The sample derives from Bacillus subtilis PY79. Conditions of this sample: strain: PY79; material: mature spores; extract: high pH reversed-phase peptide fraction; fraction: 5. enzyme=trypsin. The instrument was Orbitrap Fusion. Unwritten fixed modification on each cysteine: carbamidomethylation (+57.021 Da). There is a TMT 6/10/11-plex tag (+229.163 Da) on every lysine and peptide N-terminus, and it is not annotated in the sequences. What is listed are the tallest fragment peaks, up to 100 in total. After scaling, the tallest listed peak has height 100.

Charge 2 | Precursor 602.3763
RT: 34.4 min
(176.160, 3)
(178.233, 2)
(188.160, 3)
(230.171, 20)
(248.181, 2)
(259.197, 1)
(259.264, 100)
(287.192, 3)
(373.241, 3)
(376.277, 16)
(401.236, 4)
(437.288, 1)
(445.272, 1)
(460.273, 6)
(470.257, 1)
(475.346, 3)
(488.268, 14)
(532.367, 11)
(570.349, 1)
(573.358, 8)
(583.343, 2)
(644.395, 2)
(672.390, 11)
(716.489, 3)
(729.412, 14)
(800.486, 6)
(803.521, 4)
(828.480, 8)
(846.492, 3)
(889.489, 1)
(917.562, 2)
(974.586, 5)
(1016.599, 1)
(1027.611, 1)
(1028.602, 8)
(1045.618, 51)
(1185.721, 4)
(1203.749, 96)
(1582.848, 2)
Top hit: GNSIAGVK (firm)
Monoisotopic mass: 1202.7389 Da | Share of listed intensity explained: 54% | From protein: Glutaminase 2 (glsA2, O07637) | Location: 288-295 | Taxon: Bacillus subtilis | Neutral mass: 1202.738 Da
What each peak is: 230.171 tag ion, 259.197 a1, 287.192 b1, 373.241 a2, 376.277 y1, 401.236 b2, 460.273 a3, 470.257 b3-H2O, 475.346 y2, 488.268 b3, 532.367 y3, 583.343 b4-H2O, 644.395 a5, 672.390 b5, 716.489 y5, 729.412 b6, 800.486 a7, 803.521 y6, 828.480 b7, 917.562 y7, 1203.749 prec